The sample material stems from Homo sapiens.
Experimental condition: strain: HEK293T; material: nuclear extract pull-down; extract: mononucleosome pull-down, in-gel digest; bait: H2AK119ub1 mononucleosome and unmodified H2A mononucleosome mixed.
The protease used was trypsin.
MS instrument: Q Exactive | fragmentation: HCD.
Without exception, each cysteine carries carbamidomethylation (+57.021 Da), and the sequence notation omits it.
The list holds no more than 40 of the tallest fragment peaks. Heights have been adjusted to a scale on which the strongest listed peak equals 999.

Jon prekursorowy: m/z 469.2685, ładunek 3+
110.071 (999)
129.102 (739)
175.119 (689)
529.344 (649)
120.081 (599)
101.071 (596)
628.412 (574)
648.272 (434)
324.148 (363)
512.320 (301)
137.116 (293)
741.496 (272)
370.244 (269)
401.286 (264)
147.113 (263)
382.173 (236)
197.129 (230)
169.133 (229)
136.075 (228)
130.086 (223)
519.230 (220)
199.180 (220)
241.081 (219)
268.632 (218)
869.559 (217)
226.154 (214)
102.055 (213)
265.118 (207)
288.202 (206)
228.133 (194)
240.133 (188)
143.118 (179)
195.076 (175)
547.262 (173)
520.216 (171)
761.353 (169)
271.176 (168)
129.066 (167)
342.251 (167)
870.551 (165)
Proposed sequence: QEAAHQIVQLIR
Match confidence: almost certain
PTMs: none; Theoretical neutral mass: 1404.7837 Da; Backbone bonds with an ion: 7 of 11; Protein: 5' exonuclease Apollo (DCLRE1B, Q9H816); Protein positions: 159-170; Precursor neutral mass: 1404.784 Da
Marked peaks: 101.071 -> a1; 102.055 -> immonium E; 110.071 -> immonium H; 175.119 -> y1; 228.133 -> int(VQ); 241.081 -> b2-NH3; 271.176 -> y2-NH3; 288.202 -> y2; 324.148 -> b6-H2O 2+; 382.173 -> b4-H2O; 401.286 -> y3; 512.320 -> y4-NH3; 519.230 -> b5-H2O; 520.216 -> b5-NH3; 529.344 -> y4; 628.412 -> y5; 648.272 -> b6-NH3; 741.496 -> y6; 761.353 -> b7-NH3; 869.559 -> y7